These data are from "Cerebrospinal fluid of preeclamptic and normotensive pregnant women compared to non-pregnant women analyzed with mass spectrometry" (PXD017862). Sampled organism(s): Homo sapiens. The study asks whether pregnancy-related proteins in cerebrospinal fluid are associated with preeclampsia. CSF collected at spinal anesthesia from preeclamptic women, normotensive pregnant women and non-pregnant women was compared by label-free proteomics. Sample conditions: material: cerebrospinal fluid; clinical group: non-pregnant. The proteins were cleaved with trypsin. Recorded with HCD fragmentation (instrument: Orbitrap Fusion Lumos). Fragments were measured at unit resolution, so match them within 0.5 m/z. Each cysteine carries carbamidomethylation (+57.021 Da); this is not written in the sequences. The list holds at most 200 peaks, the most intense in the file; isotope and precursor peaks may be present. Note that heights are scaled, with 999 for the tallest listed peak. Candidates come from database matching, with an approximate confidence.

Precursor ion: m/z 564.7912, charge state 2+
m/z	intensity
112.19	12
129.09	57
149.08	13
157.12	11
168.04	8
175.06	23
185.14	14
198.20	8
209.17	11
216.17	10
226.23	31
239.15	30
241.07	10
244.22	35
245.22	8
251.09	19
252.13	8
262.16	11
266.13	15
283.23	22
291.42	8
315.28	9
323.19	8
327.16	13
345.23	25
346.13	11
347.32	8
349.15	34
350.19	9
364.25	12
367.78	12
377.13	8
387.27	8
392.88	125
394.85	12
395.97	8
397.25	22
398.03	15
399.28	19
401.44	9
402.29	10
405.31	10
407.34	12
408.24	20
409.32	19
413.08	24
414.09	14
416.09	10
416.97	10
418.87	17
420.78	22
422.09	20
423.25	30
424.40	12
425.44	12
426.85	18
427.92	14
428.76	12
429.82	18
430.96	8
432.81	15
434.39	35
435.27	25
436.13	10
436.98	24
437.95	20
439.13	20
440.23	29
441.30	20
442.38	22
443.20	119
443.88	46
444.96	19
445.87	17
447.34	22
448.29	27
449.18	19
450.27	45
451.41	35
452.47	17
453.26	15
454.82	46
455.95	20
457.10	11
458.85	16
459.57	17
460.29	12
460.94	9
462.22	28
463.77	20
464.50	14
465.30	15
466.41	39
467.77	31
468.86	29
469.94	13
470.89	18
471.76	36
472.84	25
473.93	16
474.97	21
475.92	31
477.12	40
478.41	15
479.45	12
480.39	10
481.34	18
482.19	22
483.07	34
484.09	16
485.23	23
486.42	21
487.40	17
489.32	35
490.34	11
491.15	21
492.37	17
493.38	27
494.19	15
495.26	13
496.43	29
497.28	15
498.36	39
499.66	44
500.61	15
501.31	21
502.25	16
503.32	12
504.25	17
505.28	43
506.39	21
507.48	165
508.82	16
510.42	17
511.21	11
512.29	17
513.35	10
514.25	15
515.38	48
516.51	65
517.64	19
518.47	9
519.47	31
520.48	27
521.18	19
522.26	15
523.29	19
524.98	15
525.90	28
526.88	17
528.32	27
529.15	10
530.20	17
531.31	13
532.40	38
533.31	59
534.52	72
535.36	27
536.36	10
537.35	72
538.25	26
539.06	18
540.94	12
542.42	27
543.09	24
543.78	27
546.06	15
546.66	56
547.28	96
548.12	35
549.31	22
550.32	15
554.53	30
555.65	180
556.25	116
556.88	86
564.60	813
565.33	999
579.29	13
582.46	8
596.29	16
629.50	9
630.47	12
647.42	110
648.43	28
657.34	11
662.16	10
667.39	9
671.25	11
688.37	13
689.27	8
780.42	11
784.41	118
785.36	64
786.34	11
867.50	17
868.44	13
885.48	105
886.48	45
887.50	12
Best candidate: DKTHNALSSR, 0.99
Formula: C45H77N17O17 | Theoretical neutral mass: 1127.5683 Da | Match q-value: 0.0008 | Protein: Reelin (RELN, P78509) | Position in protein: 3101-3110 | Taxon: Homo sapiens
Peaks accounted for: {"175.06": "y1", "262.16": "y2", "349.15": "y3", "462.22": "y4", "533.31": "y5", "647.42": "y6", "784.41": "y7", "392.88": "y7²⁺", "885.48": "y8", "443.20": "y8²⁺", "507.48": "y9²⁺", "244.22": "b2", "345.23": "b3", "482.19": "b4", "596.29": "b5", "667.39": "b6", "780.42": "b7", "226.23": "b2-H2O", "327.16": "b3-H2O", "465.30": "b4-NH3", "579.29": "b5-NH3", "216.17": "a2", "555.65": "precursor-H2O²⁺", "350.19": "y3 M+1", "648.43": "y6 M+1", "785.36": "y7 M+1", "886.48": "y8 M+1"}